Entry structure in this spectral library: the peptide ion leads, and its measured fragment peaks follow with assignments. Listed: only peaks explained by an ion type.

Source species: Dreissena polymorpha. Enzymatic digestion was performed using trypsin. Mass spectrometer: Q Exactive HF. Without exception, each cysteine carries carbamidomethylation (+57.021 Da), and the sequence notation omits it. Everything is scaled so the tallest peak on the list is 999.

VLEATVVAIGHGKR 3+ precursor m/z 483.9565
(110.0717) 357 (Imm-H)
(112.0870) 46 (Imm-R-NH3)
(145.0972) 43 (int(AT-CO))
(155.0816) 103 (int(AT-H2O))
(173.0921) 136 (int(AT))
(173.1282) 137 (int(TV-CO))
(175.1187) 434 (y1)
(183.0765) 48 (int(EA-H2O))
(183.1133) 48 (int(TV-H2O))
(185.1649) 999 (a2)
(201.0875) 114 (int(EA))
(201.1235) 260 (int(TV))
(213.1596) 370 (b2)
(215.1394) 107 (int(LE-CO))
(243.1341) 61 (int(LE))
(284.1228) 281 (int(EAT-H2O))
(300.1926) 46 (int(TVV))
(302.1335) 192 (int(EAT))
(334.2018) 51 (y6++)
(360.2353) 130 (y3)
(369.7207) 113 (y7++)
(371.2269) 54 (int(ATVV))
(419.2549) 166 (y8++)
(468.7939) 44 (y9++)
(497.2932) 129 (y4)
(554.3147) 518 (y5)
(554.8359) 60 (y11++)
(619.3546) 45 (y12++)
(667.4013) 368 (y6)
(738.4365) 838 (y7)
(837.5045) 775 (y8)
(936.5694) 168 (y9)
(1037.6183) 57 (y10)
ID confidence: 99%

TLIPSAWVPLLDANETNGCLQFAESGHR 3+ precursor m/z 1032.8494
(215.1391) 999 (b2)
(238.1184) 288 (int(PSA-H2O))
(256.1277) 321 (int(PSA))
(315.1282) 46 (int(ANE))
(328.2252) 45 (b3)
(345.1544) 57 (int(SAW))
(439.2528) 192 (int(PLLD))
(442.2086) 556 (int(PSAW))
(456.2299) 237 (y4)
(541.2773) 433 (int(PSAWV))
(585.2737) 222 (y5)
(638.3313) 46 (int(PSAWVP))
(656.3107) 315 (y6)
(803.3821) 324 (y7)
(931.4374) 230 (y8)
(1044.5228) 142 (y9)
(1106.0232) 58 (y20-H2O++)
(1106.5209) 173 (y20-NH3++)
(1115.0305) 434 (y20++)
(1204.5591) 135 (y10)
(1261.5818) 262 (y11)
(1375.6292) 200 (y12)
(1476.6666) 212 (y13)
(1477.6686) 214 (y13 isotope)
(1605.7153) 60 (y14)
(1719.7418) 68 (y15)
(1790.8053) 220 (y16)
(1905.8069) 180 (y17)
(2229.0535) 309 (y20)
ID confidence: 99%